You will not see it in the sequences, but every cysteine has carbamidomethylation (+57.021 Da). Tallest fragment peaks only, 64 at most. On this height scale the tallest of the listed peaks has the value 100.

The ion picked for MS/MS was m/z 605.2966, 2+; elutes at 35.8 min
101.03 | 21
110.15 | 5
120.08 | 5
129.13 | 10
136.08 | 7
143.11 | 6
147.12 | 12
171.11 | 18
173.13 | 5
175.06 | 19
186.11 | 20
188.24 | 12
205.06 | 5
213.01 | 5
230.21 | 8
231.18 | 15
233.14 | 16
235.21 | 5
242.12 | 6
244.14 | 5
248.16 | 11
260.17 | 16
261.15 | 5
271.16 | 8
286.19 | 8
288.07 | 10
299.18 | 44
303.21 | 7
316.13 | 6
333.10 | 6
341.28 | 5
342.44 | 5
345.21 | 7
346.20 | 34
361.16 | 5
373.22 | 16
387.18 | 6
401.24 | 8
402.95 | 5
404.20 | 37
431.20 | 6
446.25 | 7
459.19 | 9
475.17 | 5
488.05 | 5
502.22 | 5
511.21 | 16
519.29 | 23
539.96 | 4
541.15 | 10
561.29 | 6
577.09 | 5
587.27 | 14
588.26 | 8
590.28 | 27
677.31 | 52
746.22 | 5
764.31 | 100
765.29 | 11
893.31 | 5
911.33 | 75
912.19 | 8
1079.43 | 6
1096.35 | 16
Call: LGQFSSADTQR
Reliability: very high
Mods: none; Molecular formula: C50H80N16O19; Theoretical neutral mass: 1208.5786 Da; Error: +0.1 ppm; Measured neutral mass: 1208.579 Da
Annotation: 120.08 [immonium F], 143.11 [a2], 171.11 [b2], 175.06 [y1], 271.16 [a3], 286.19 [y2-NH3], 299.18 [b3], 303.21 [y2], 387.18 [y3-NH3], 404.20 [y3], 446.25 [b4], 502.22 [y4-NH3], 511.21 [y9-H2O²⁺], 519.29 [y4], 590.28 [y5], 677.31 [y6], 764.31 [y7], 765.29 [y7 iso1], 893.31 [y8-H2O], 911.33 [y8], 912.19 [y8 iso1], 1079.43 [y10-NH3], 1096.35 [y10]

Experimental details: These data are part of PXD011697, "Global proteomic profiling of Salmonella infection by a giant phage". The sample was prepared from Salmonella phage SPN3US. Conditions of this sample: material: cells; medium: M9CA medium with glucose. Proteins were proteolysed with trypsin. Run on Orbitrap Fusion Lumos. Fragment m/z values are accurate only to about 0.5.